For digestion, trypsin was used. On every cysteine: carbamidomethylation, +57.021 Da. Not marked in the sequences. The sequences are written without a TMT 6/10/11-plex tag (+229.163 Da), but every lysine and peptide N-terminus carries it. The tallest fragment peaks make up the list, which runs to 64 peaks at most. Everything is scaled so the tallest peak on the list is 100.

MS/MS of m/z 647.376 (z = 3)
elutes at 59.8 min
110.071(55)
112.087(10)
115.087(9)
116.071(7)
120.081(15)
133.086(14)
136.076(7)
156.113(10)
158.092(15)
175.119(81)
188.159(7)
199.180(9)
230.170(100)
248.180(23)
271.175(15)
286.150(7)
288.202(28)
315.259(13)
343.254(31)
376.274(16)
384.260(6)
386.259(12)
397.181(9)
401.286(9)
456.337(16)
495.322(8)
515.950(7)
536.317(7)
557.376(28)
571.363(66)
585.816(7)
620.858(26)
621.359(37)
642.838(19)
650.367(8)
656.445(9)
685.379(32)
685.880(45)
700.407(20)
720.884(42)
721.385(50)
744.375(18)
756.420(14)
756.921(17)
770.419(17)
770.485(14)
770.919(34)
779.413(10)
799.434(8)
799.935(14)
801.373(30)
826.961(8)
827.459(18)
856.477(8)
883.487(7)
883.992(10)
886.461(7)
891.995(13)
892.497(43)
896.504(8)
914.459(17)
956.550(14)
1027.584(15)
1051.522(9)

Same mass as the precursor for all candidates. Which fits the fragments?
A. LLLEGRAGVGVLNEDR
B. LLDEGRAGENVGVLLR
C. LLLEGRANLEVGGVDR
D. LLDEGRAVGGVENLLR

Candidate B.

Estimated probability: 99%
Labelled peaks: 112.087 (immonium R-NH3); 158.092 (y1-NH3); 175.119 (y1); 230.170 (intact tag); 271.175 (y2-NH3); 288.202 (y2); 315.259 (a1); 343.254 (b1); 384.260 (y3-NH3); 401.286 (y3); 456.337 (b2); 557.376 (y5); 571.363 (b3); 585.816 (b9²⁺); 620.858 (y12²⁺); 621.359 (y12²⁺+i); 642.838 (b10²⁺); 656.445 (y6); 685.379 (y13²⁺); 685.880 (y13²⁺+i); 700.407 (b4); 720.884 (b12²⁺); 721.385 (b12²⁺+i); 770.419 (b13²⁺); 770.485 (y7); 799.434 (y15²⁺); 799.935 (y15²⁺+i); 826.961 (b14²⁺); 896.504 (b6-NH3); 956.550 (y9); 1027.584 (y10)